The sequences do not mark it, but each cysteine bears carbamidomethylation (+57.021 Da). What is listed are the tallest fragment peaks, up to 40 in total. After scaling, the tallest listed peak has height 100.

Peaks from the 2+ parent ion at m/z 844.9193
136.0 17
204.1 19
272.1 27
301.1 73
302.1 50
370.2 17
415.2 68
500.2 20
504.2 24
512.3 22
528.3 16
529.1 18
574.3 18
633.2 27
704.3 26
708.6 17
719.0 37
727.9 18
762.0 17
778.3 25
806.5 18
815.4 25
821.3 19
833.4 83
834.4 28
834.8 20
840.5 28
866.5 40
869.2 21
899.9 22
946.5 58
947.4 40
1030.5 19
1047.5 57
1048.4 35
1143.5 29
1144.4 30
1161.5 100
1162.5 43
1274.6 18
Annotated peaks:
- a3, 272.1
- b4, 415.2
- a5, 500.2
- y4, 504.2
- b5, 528.3
- y5, 633.2
- y6, 704.3
- y7-H2O, 815.4
- y7, 833.4
- y7 isotope, 834.4
- y8, 946.5
- y8 isotope, 947.4
- y9-NH3, 1030.5
- y9, 1047.5
- y9 isotope, 1048.4
- y10-H2O, 1143.5
- y10-NH3, 1144.4
- y10, 1161.5
- y10 isotope, 1162.5
- y11, 1274.6
Leading candidate: IGEDINTIEAEDITR
Match confidence: confident
Modified residues: none
Calculated mass: 1687.8265 Da
Mass error: -1.4 ppm
Share of listed intensity explained: 60%
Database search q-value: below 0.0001
Source protein: DUF218 domain-containing protein (Tery_4400, Q10WI6)
Location: 137-151

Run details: Sample origin: Trichodesmium erythraeum IMS101. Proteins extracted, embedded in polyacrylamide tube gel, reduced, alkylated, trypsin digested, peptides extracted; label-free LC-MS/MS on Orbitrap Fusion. Experimental condition: strain: IMS101. The sample was digested using trypsin. Instrument: Orbitrap Fusion. MS2 resolution: low (0.5 m/z tolerance).